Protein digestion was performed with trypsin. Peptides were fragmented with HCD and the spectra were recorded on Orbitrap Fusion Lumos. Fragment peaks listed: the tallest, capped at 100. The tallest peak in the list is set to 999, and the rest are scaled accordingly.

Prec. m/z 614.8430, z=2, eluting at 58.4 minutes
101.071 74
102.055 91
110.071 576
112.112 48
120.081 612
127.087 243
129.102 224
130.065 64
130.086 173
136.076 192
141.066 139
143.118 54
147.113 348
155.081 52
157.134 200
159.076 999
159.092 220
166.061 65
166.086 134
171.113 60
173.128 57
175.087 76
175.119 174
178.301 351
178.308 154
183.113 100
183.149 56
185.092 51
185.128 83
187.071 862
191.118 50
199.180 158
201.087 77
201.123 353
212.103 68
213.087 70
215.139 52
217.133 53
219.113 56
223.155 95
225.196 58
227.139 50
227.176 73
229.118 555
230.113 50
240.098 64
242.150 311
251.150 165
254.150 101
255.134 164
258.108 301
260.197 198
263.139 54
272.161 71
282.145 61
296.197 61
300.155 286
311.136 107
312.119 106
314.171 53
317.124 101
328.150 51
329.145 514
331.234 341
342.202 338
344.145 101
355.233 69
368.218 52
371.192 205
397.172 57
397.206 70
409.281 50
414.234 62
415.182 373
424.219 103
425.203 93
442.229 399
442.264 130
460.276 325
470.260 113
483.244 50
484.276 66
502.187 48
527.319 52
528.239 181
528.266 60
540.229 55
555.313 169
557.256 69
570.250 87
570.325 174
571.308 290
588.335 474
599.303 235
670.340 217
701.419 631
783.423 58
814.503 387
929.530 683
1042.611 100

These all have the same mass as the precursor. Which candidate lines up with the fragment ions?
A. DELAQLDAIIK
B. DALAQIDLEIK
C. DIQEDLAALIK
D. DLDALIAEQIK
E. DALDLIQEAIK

Best fit: E
Matched b and y ions stand at 4 for A, 7 for B, 3 for C, 9 for D and 13 for E.

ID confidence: very strong, 99%
Identified fragments: y1 at 147.11, y2 at 260.20, y3 at 331.23, y4 at 460.28, y5 at 588.34, y6 at 701.42, y7 at 814.50, y8 at 929.53, y9 at 1042.61, b2 at 187.07, b3 at 300.16, b4 at 415.18, b5 at 528.27, y1-18 at 129.10, y1-17 at 130.09, y4-18 at 442.26, y5-18 at 570.33, y5-17 at 571.31, b3-18 at 282.15, b4-18 at 397.17, a2 at 159.08, a3 at 272.16, internal AL-28 at 157.13, internal AL at 185.13, internal LI-28 at 199.18, internal EA at 201.09, internal LD-28 at 201.12, internal LI at 227.18, internal LD at 229.12, internal QE-28 at 230.11, internal QE-18 at 240.10, internal IQ at 242.15, internal QE at 258.11, internal QEA-18 at 311.14, internal EAI at 314.17, internal QEA at 329.15, internal LDL at 342.20, internal LIQ at 355.23, internal IQE at 371.19, internal IQEA at 442.23, internal DLIQ at 470.26, internal LIQE at 484.28, immonium Q at 101.07, immonium E at 102.06